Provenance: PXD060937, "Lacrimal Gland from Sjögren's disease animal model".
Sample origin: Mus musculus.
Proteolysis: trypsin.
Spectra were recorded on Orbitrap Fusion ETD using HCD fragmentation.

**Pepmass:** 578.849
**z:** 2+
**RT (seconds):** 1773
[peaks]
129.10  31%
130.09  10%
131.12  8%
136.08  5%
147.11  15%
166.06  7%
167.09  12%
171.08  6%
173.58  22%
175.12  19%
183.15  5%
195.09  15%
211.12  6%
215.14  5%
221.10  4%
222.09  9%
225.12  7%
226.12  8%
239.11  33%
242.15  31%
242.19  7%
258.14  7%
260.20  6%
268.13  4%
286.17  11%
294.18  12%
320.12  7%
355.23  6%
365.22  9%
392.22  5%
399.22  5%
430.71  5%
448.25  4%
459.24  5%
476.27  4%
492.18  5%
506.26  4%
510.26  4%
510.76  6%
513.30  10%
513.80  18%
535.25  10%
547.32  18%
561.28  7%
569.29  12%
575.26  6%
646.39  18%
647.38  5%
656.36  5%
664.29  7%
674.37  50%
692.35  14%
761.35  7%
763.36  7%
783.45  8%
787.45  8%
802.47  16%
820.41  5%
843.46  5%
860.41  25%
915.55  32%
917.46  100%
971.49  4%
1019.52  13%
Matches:
1. IQLKPTSIEK, 0.99
Mods: none | Chemical formula: C52H93N13O16 | Theoretical neutral mass: 1155.6863 Da | Matched intensity: 32% | Backbone bonds with an ion: 5 of 9 | Organism: Mus musculus
Annotated peaks: {"y1-H2O+": 129.10, "y1-NH3+": 130.09, "y1+": 147.11, "b2-NH3+": 225.12, "b2+": 242.15, "y2-H2O+": 258.14, "b3+": 355.23, "int PTSI": 399.22, "y4+": 476.27, "y9-H2O++": 513.30, "y9-NH3++": 513.80, "y6-H2O+": 656.36, "y6+": 674.37, "y7+": 802.47, "y8+": 915.55}